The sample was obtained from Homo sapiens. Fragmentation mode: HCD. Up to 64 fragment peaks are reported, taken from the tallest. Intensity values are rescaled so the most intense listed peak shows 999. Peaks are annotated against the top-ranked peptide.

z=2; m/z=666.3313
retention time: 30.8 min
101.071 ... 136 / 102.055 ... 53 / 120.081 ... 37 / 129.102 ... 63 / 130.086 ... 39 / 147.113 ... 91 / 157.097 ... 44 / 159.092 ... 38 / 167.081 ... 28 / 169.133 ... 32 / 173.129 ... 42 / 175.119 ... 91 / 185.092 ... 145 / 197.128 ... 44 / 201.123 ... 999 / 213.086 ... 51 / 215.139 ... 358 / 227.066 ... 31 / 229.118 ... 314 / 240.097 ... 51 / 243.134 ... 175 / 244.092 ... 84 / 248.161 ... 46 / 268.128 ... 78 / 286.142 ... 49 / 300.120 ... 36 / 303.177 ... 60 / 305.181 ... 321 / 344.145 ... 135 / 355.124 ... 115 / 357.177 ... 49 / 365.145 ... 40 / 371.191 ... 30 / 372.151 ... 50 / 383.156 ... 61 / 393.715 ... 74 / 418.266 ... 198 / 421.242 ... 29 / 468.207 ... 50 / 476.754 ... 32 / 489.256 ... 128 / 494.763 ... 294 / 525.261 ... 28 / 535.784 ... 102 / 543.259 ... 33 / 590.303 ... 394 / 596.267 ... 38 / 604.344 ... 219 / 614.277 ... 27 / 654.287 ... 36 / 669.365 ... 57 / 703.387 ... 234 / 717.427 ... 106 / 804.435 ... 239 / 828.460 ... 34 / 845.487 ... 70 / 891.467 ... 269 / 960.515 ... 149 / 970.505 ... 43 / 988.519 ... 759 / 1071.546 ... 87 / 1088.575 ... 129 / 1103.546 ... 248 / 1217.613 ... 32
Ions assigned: 175.12 -> y_1, 303.18 -> y_2, 489.26 -> y_3, 590.30 -> y_4, 703.39 -> y_5, 804.44 -> y_6, 891.47 -> y_7, 988.52 -> y_8, 494.76 -> y_8²⁺, 1103.55 -> y_9, 229.12 -> b_2, 344.15 -> b_3, 393.72 -> y_6-H2O²⁺, 970.51 -> y_8-H2O, 201.12 -> a_2, 157.10 -> int. PS-CO, 167.08 -> int. PS-H2O, 185.09 -> int. PS, 197.13 -> int. TI-H2O, 213.09 -> int. DP, 215.14 -> int. TI, 268.13 -> int. PST-H2O, 286.14 -> int. PST, 300.12 -> int. DPS, 101.07 -> Imm-Q, 159.09 -> Imm-W
First choice: DIDPSTITWQR
How sure: confident
Mods: none; Molecular formula: C58H90N16O20; Matched intensity: 65%; Protein: Monofunctional C1-tetrahydrofolate synthase, mitochondrial (MTHFD1L, Q6UB35); Protein's organism: Homo sapiens; Precursor neutral mass: 1330.648 Da; Stretches of unproven order: D1-I2